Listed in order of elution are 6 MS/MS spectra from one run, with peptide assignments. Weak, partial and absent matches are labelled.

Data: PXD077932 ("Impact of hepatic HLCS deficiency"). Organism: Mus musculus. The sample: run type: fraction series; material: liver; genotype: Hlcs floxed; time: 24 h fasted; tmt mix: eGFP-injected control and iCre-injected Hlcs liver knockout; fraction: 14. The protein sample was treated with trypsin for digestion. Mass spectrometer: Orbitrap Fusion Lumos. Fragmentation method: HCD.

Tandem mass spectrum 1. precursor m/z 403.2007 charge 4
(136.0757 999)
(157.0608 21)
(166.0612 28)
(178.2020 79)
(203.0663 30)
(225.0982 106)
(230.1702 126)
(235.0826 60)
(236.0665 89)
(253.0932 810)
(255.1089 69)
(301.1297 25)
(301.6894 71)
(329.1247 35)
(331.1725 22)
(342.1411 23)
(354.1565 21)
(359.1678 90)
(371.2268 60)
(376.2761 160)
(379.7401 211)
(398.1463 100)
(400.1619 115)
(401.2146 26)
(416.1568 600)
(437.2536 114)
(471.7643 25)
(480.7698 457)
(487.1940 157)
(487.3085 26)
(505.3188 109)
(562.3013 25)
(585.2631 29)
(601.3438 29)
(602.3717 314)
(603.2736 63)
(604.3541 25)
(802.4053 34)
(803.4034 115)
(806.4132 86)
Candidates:
  DHYAYSDRPEK(tmt), near certain, 99%
Mods: a TMT 6/10/11-plex tag on K11 | Backbone bonds with an ion: 9 of 10 | Residues whose order the peaks leave open: D1-H2
Assignments: y1 (376.2761) | y2 (505.3188) | y3 (602.3717) | y3^2+ (301.6894) | y4^2+ (379.7401) | y5^2+ (437.2536) | y6^2+ (480.7698) | y7^2+ (562.3013) | b2 (253.0932) | b3 (416.1568) | b4 (487.1940) | y2-H2O (487.3085) | y4-NH3^2+ (371.2268) | y6-H2O^2+ (471.7643) | b2-H2O (235.0826) | b3-H2O (398.1463) | a2 (225.0982) | int. SD (203.0663) | int. HY (301.1297) | int. SDR (359.1678) | imm(Y) (136.0757) | intact tag (230.1702)

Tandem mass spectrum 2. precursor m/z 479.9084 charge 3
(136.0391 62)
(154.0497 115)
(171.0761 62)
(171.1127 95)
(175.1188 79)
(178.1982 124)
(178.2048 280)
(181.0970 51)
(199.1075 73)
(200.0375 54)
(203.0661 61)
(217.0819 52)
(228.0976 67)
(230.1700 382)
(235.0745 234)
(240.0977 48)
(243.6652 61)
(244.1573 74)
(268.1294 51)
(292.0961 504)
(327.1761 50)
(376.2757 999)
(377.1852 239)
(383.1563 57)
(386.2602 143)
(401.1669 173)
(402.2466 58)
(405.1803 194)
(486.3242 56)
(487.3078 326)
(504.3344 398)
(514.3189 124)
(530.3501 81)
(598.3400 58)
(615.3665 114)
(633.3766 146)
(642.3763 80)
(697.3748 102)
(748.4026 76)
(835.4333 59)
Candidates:
  SM(ox)GLPTSDEQK(tmt), near certain, 99%
Mods: oxidation on M2 and a TMT 6/10/11-plex tag on K11 | Backbone bonds with an ion: 8 of 10 | Residues whose order the peaks leave open: S1-M2, P5-T6
Assignments: y1 (376.2757) | y2 (504.3344) | y3 (633.3766) | y4 (748.4026) | y5 (835.4333) | b2 (235.0745) | b3 (292.0961) | b4 (405.1803) | y2-H2O (486.3242) | y2-NH3 (487.3078) | y2-NH3^2+ (244.1573) | y3-H2O (615.3665) | b2-CH4SO (171.0761) | b3-CH4SO (228.0976) | a4 (377.1852) | int. GL (171.1127) | int. PT-H2O (181.0970) | int. PT (199.1075) | int. SD (203.0661) | int. PTSD (401.1669) | intact tag (230.1700)

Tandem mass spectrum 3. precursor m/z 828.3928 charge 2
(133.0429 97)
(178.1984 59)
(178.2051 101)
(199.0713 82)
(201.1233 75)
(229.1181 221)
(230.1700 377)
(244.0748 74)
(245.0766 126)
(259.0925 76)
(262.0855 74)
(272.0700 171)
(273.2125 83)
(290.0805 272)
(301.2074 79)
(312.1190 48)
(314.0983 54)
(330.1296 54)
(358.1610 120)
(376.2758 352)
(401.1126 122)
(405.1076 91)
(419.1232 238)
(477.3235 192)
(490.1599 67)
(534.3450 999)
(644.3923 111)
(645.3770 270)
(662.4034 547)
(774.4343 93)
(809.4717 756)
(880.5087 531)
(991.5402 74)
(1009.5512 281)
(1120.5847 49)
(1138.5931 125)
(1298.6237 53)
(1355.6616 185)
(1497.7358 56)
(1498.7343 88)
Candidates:
  LDEC(cam)EEAFQGTK(tmt), near certain, 99%
Mods: carbamidomethylation on C4 and a TMT 6/10/11-plex tag on K12 | Backbone bonds with an ion: 10 of 11 | Residues whose order the peaks leave open: L1-D2
Assignments: y1 (376.2758) | y2 (477.3235) | y3 (534.3450) | y4 (662.4034) | y5 (809.4717) | y6 (880.5087) | y7 (1009.5512) | y8 (1138.5931) | y9 (1298.6237) | b2 (229.1181) | b3 (358.1610) | y4-H2O (644.3923) | y4-NH3 (645.3770) | y7-H2O (991.5402) | y8-H2O (1120.5847) | a2 (201.1233) | int. DE (245.0766) | int. EE (259.0925) | int. EC(cam)-CO (262.0855) | int. EC(cam)-H2O (272.0700) | int. EC(cam) (290.0805) | int. EEA-H2O (312.1190) | int. EEA (330.1296) | int. EC(cam)E-H2O (401.1126) | int. DEC(cam) (405.1076) | int. EC(cam)E (419.1232) | int. C(cam)EEA (490.1599) | imm(C(cam)) (133.0429) | intact tag (230.1700)

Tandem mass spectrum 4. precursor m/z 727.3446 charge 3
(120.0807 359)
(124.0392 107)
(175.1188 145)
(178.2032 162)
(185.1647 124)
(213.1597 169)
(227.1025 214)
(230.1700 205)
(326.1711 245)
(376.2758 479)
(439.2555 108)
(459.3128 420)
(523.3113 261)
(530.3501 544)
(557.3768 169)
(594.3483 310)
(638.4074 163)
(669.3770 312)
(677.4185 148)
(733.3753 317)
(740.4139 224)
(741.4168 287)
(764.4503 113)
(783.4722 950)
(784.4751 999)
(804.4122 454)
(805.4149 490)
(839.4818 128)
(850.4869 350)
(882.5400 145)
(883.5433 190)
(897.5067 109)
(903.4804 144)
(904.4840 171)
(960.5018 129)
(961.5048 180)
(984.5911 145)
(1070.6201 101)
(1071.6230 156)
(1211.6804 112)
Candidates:
  LGSFC(cam)LSEAGAGSDSFAM(ox)K(tmt), toss-up, 60%
Assignments: y1 (376.2758) | y2 (523.3113) | y3 (594.3483) | y4 (741.4168) | y2-CH4SO (459.3128) | y3-CH4SO (530.3501) | y4-CH4SO (677.4185) | y5-CH4SO (764.4503) | imm(F) (120.0807) | intact tag (230.1700)

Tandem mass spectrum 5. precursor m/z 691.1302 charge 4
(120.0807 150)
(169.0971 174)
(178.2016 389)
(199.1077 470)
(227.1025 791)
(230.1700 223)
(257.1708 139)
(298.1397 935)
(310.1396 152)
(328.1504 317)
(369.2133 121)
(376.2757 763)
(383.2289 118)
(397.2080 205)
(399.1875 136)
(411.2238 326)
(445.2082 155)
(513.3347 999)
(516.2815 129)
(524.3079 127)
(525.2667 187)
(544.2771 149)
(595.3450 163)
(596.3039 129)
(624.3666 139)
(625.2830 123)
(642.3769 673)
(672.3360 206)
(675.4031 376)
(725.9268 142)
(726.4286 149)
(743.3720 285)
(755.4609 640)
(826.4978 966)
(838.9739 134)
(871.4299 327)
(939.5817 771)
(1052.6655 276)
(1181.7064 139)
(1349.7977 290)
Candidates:
  FPEAVQAAGLTPETPAEILALEHK(tmt), near certain, 99%
Mods: a TMT 6/10/11-plex tag on K24 | Backbone bonds with an ion: 16 of 23 | Residues whose order the peaks leave open: F1-A4, A8-G9, L10-T11, P12-E13, P15-A16
Assignments: y1 (376.2757) | y2 (513.3347) | y2^2+ (257.1708) | y3 (642.3769) | y4 (755.4609) | y5 (826.4978) | y6 (939.5817) | y7 (1052.6655) | y8 (1181.7064) | y10 (1349.7977) | y10^2+ (675.4031) | y11^2+ (725.9268) | y13^2+ (838.9739) | b4 (445.2082) | b5 (544.2771) | b6 (672.3360) | b7 (743.3720) | b9 (871.4299) | y3-H2O (624.3666) | a5 (516.2815) | int. PA (169.0971) | int. TP (199.1077) | int. PE (227.1025) | int. PEA (298.1397) | int. TPE-H2O (310.1396) | int. TPE (328.1504) | int. GLTP (369.2133) | int. PEAV (397.2080) | int. ETPA (399.1875) | int. PAEI (411.2238) | int. PAEIL (524.3079) | int. PEAVQ (525.2667) | int. PAEILA (595.3450) | int. PEAVQA (596.3039) | int. PETPAE (625.2830) | imm(F) (120.0807) | intact tag (230.1700) | y11^2+ iso1 (726.4286)

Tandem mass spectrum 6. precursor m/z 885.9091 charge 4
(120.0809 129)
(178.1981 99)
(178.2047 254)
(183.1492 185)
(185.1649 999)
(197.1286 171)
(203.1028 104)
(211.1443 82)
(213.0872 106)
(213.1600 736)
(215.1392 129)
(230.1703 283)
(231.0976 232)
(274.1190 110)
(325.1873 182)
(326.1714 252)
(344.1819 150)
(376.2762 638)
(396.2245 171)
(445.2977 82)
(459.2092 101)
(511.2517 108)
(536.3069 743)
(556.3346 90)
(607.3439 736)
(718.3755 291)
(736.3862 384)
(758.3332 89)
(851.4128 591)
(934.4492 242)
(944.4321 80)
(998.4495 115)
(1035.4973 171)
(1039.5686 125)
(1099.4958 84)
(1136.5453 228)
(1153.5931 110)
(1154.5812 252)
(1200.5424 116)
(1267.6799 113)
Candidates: unknown